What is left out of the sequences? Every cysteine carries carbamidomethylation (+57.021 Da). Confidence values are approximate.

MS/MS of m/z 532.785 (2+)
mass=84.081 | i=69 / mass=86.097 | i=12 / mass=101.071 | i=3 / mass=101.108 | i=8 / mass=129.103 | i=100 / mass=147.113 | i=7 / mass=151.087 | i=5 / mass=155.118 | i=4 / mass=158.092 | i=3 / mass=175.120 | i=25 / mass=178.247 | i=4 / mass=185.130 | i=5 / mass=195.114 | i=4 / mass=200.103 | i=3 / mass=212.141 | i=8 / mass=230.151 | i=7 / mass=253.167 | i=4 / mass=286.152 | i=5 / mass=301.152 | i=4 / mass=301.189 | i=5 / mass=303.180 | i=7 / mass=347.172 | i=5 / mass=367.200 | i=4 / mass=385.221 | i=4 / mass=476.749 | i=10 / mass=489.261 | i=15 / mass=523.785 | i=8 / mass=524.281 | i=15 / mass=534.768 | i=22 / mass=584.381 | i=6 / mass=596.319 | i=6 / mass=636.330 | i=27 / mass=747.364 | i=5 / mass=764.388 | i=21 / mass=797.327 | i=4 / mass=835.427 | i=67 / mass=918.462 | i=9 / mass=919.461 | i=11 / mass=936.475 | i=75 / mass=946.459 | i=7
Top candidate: KTAQFWQR - 99%
Modifications: none; Explained intensity: 64%; Bonds covered: 7 of 7; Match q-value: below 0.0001; Neutral mass: 1063.555 Da; Order not shown by the fragments: none
Identified fragments:
mass=84.081 | i=69 | label=immonium K-NH3 / mass=86.097 | i=12 | label=? / mass=101.071 | i=3 | label=immonium Q / mass=101.108 | i=8 | label=a1 / mass=129.103 | i=100 | label=? / mass=147.113 | i=7 | label=? / mass=151.087 | i=5 | label=? / mass=155.118 | i=4 | label=? / mass=158.092 | i=3 | label=y1-NH3 / mass=175.120 | i=25 | label=y1 / mass=178.247 | i=4 | label=? / mass=185.130 | i=5 | label=? / mass=195.114 | i=4 | label=? / mass=200.103 | i=3 | label=int AQ / mass=212.141 | i=8 | label=b2-H2O / mass=230.151 | i=7 | label=b2 / mass=253.167 | i=4 | label=? / mass=286.152 | i=5 | label=y2-NH3 / mass=301.152 | i=4 | label=int TAQ / mass=301.189 | i=5 | label=b3 / mass=303.180 | i=7 | label=y2 / mass=347.172 | i=5 | label=int AQF / mass=367.200 | i=4 | label=? / mass=385.221 | i=4 | label=? / mass=476.749 | i=10 | label=? / mass=489.261 | i=15 | label=y3 / mass=523.785 | i=8 | label=parent-H2O++ / mass=524.281 | i=15 | label=parent-NH3++ / mass=534.768 | i=22 | label=? / mass=584.381 | i=6 | label=? / mass=596.319 | i=6 | label=? / mass=636.330 | i=27 | label=y4 / mass=747.364 | i=5 | label=y5-NH3 / mass=764.388 | i=21 | label=y5 / mass=797.327 | i=4 | label=? / mass=835.427 | i=67 | label=y6 / mass=918.462 | i=9 | label=y7-H2O / mass=919.461 | i=11 | label=? / mass=936.475 | i=75 | label=y7 / mass=946.459 | i=7 | label=?

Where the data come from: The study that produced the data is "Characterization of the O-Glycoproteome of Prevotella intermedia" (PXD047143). The biological source of the sample is Prevotella intermedia ATCC 25611 = DSM 20706. The enzyme used for digestion was trypsin. The measurements were made on Orbitrap Fusion Lumos.